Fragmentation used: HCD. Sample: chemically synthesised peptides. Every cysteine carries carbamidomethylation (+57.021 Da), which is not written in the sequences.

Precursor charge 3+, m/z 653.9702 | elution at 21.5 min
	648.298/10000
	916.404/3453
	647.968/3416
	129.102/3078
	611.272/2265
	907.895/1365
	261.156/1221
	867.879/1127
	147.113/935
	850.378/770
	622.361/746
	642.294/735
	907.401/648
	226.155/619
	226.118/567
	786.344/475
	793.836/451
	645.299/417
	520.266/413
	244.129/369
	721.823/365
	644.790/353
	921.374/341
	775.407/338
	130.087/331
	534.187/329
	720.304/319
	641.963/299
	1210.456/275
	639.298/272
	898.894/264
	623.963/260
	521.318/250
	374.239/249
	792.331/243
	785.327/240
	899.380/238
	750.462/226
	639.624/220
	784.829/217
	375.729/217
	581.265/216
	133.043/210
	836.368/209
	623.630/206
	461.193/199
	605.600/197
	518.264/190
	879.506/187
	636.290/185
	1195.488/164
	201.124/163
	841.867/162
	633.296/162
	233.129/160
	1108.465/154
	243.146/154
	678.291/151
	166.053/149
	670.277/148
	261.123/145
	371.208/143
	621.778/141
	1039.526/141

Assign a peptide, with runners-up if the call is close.
KPYECNECEKTFINK (99%)

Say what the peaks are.
  147.11 y1
  261.16 y2
  374.24 y3
  622.36 y5
  750.46 y6
  375.73 y6++
  879.51 y7
  1039.53 y8
  520.27 y8++
  721.82 y11++
  786.34 y12++
  867.88 y13++
  916.40 y14++
  611.27 y14+++
  226.16 b2
  518.26 b4
  678.29 b5
  792.33 b6
  921.37 b7
  461.19 b7++
  1210.46 b9
  720.30 b11++
  793.84 b12++
  850.38 b13++
  907.40 b14++
  129.10 y1-H2O
  130.09 y1-NH3
  243.15 y2-H2O
  244.13 y2-NH3
  633.30 y10-NH3++
  907.90 y14-NH3++
  371.21 b3-H2O
  784.83 b12-H2O++
  785.33 b12-NH3++
  841.87 b13-NH3++
  898.89 b14-NH3++
  647.97 p-H2O+++
  648.30 p-NH3+++
  233.13 int PY-CO
  261.12 int PY
  133.04 imm C(cam)